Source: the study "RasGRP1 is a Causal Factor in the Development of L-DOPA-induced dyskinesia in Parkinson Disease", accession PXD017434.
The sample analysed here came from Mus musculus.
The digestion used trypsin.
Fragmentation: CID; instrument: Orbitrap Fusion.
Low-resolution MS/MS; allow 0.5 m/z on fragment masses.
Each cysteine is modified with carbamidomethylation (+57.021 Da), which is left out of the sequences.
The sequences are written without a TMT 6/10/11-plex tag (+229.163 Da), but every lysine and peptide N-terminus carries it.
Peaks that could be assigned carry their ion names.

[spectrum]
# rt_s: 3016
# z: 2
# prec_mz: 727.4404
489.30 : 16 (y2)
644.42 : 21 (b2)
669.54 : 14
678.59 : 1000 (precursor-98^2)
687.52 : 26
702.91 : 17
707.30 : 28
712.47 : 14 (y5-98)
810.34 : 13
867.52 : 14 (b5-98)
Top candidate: GKPGS(ph)IK - 90%
Mods: phosphorylation on S5; Molecular formula: C54[13C]12H116N12[15N]3O18P; Mass error: -0.8 ppm; Explained intensity: 92%; Cleavages seen: 2 of 6; Protein's organism: Mus musculus; Observed mass: 1452.866 Da